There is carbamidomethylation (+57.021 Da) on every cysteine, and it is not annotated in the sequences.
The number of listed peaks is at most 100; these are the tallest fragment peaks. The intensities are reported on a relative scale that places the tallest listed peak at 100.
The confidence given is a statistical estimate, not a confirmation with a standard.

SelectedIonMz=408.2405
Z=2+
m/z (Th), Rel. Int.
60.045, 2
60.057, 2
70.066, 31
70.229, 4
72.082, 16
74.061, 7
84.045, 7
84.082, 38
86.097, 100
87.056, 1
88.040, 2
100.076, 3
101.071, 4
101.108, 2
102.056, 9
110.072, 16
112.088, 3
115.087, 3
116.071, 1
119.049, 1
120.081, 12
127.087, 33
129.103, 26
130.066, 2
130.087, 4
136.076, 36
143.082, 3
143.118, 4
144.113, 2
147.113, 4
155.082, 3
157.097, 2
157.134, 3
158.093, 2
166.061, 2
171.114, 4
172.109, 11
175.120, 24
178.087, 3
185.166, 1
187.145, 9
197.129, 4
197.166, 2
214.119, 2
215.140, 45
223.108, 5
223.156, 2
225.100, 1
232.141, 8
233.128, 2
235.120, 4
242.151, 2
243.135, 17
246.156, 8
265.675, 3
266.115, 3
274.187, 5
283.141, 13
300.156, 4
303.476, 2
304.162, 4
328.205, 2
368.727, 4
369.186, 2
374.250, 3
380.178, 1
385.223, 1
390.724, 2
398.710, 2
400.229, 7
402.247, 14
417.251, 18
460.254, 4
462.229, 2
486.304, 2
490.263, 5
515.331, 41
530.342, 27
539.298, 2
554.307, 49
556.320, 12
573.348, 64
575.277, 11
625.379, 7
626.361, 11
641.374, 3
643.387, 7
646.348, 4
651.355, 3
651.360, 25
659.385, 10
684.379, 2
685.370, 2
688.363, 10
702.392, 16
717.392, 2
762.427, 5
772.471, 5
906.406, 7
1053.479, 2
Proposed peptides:
- LEGVK[Carbamyl]AR	fairly high
Chemical formula: C34H62N12O11
Monoisotopic mass: 814.4661 Da
Share of listed intensity explained: 35%
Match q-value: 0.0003
Observed mass: 814.466 Da
Order taken from the database: V4-K5
Fragment matches: 175.120 y1, 246.156 y2, 573.348 y5, 702.392 y6, 243.135 b2, 300.156 b3, 158.093 y1-NH3, 400.229 y3-NH3, 556.320 y5-NH3, 684.379 y6-H2O, 685.370 y6-NH3, 215.140 a2, 72.082 imm. V, 84.045 imm. E-H2O, 86.097 imm. L/I, 102.056 imm. E, 112.088 imm. R-NH3

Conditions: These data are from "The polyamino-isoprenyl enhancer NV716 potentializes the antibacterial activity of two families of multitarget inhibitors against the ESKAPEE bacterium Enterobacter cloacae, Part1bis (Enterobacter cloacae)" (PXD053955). Biological source: Enterobacter cloacae. Conditions of this sample: strain: ATCC 23355; material: cell lysate; extract: streptavidin enrichment of click-labelled proteins. The enzyme used for digestion was trypsin. The mass spectrometer was Q Exactive Plus. Fragments with a clear isotope pattern were recalculated as singly charged ions.